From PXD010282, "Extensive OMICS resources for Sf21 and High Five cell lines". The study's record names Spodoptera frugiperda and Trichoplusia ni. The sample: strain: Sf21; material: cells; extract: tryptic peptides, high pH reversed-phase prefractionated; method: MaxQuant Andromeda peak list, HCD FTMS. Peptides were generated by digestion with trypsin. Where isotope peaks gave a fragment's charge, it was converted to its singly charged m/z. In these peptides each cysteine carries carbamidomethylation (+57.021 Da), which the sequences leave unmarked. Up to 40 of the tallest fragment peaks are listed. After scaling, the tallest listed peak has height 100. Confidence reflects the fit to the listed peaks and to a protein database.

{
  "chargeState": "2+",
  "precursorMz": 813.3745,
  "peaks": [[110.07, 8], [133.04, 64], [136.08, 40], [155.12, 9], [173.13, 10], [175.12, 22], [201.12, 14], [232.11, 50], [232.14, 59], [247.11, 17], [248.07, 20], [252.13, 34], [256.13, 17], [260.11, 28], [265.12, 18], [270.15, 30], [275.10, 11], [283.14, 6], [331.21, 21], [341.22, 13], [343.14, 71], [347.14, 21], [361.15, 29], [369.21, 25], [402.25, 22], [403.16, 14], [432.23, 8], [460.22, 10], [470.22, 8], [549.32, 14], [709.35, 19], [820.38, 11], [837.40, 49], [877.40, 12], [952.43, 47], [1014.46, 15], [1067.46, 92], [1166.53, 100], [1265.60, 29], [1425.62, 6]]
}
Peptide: LSCVVDDQCFAVGR
Match confidence: confident, 99%
Modified residues: only the fixed ones; Molecular formula: C67H108N20O23S2; Monoisotopic mass: 1624.7338 Da; Mass error: +0.4 ppm; Bond coverage: 12 of 13; Residues the ladder does not order: L1-S2
Assignments:
- 133.04: immonium C(cam)
- 173.13: a2
- 175.12: y1
- 201.12: b2
- 232.11: int. CV-CO
- 232.14: y2
- 248.07: int. SC
- 260.11: int. CV
- 331.21: y3
- 343.14: b3-H2O
- 347.14: int. SCV
- 361.15: b3
- 402.25: y4
- 432.23: a4
- 460.22: b4
- 549.32: y5
- 709.35: y6
- 820.38: y7-NH3
- 837.40: y7
- 952.43: y8
- 1067.46: y9
- 1166.53: y10
- 1265.60: y11
- 1425.62: y12